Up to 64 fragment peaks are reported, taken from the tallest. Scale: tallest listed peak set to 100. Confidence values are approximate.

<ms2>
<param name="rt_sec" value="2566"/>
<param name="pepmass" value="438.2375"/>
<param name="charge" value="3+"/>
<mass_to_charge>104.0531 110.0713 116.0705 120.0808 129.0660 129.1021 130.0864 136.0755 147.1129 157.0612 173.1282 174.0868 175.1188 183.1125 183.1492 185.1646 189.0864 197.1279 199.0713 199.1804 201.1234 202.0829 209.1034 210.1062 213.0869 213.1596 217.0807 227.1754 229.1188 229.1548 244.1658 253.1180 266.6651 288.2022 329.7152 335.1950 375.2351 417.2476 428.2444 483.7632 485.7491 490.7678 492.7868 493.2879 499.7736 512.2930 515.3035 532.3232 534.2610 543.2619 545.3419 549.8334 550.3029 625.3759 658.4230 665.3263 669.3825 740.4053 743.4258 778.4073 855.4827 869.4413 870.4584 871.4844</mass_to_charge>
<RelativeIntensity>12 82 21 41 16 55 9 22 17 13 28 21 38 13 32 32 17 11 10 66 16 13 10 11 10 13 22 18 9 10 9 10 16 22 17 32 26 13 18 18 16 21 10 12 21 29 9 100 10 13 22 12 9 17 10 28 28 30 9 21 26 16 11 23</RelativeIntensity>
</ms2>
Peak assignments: 532.3232 [y4], 110.0713 [imm. H], 120.0808 [imm. F], 175.1188 [y1], 335.1950 [y5²⁺], 669.3825 [y5], 855.4827 [y7], 288.2022 [y2], 490.7678 [y8-H2O²⁺], 174.0868 [a2], 499.7736 [y8²⁺], 428.2444 [y7²⁺], 266.6651 [y4²⁺], 202.0829 [b2]
Sequences that fit: {"NSIE[Methyl]SVHPFLR": "90%"}
Mods: methylation on E4 | Theoretical neutral mass: 1311.6935 Da | Share of listed intensity explained: 35% | Backbone bonds with an ion: 7 of 10 | Residues whose order the peaks leave open: N1-S2, S5-V6, P8-F9

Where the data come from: Sample species: Maribacter sp. MAR_2009_72. Digestion enzyme: trypsin. Spectra were recorded on Q Exactive HF using HCD fragmentation.